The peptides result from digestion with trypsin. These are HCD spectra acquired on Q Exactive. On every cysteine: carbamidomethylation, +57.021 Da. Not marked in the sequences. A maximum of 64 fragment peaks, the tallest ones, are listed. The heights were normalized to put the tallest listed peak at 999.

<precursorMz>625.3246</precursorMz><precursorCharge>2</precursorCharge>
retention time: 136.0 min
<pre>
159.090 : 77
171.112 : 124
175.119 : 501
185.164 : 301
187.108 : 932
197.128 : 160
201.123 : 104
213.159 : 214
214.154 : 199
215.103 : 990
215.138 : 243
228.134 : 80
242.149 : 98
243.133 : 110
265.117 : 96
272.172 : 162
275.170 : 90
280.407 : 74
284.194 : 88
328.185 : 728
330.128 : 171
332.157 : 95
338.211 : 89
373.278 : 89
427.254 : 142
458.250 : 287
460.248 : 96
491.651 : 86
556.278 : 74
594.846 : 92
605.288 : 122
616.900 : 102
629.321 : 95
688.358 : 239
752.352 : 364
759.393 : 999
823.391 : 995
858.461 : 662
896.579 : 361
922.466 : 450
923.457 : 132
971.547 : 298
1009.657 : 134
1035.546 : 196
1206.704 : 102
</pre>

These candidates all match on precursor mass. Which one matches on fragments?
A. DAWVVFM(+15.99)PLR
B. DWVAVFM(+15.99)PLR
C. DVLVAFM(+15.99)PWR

Select C (DVLVAFM(+15.99)PWR). Matched b and y ions stand at 1 for A, 1 for B and 10 for C.

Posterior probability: 0.99
What each peak is:
y1: 175.119
y3: 458.250
y4: 605.288
y5: 752.352
y6: 823.391
y7: 922.466
y8: 1035.546
b2: 215.103
b3: 328.185
b4: 427.254
y5-CH4SO: 688.358
y6-CH4SO: 759.393
y7-CH4SO: 858.461
y8-CH4SO: 971.547
a2: 187.108
internal VA: 171.112
internal VL-CO: 185.164
internal VL: 213.159
internal LVA: 284.194
imm(W): 159.090